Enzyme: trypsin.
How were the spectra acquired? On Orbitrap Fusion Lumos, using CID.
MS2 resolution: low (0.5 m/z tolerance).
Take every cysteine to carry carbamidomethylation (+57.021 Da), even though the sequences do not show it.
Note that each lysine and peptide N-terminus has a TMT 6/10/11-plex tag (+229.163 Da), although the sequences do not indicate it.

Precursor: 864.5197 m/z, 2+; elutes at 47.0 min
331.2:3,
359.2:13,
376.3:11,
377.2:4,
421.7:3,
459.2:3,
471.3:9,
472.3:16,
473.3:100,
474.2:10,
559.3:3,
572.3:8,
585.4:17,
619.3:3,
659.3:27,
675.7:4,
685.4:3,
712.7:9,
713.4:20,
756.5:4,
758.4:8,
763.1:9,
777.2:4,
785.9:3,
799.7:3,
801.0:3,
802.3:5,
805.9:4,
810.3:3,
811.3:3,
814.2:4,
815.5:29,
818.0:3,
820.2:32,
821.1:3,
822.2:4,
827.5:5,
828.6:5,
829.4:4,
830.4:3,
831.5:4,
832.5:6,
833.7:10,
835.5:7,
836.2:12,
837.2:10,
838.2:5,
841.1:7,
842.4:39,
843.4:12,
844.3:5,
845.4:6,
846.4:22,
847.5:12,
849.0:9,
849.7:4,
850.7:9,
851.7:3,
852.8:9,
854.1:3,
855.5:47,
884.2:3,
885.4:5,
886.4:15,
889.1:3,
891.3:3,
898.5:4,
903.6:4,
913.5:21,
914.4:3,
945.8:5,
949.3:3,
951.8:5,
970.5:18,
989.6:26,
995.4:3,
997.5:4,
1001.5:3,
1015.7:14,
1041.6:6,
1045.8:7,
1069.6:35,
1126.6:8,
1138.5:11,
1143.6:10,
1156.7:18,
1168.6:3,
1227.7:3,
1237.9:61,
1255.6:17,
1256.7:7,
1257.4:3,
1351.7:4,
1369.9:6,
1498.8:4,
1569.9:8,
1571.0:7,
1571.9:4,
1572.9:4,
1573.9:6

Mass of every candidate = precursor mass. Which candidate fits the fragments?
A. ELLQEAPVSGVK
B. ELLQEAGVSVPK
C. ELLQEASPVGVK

ELLQEAGVSVPK, listed as B. Compare the matched b and y ions: 16 for A, 21 for B and 15 for C.

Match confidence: high
Fragment matches: 331.2 (a1), 359.2 (b1), 376.3 (y1), 377.2 (y1+i), 472.3 (b2), 473.3 (y2), 474.2 (y2+i), 572.3 (y3 or y9^2), 585.4 (b3), 659.3 (y4), 713.4 (b4), 758.4 (y5), 815.5 (y6), 842.4 (b5), 843.4 (b5+i), 855.5 (p-H2O^2), 886.4 (y7), 913.5 (b6), 914.4 (b6+i), 970.5 (b7), 997.5 (y8-H2O), 1015.7 (y8), 1041.6 (a8), 1069.6 (b8), 1126.6 (y9-NH3), 1143.6 (y9), 1156.7 (b9), 1227.7 (a10), 1255.6 (b10), 1369.9 (y11)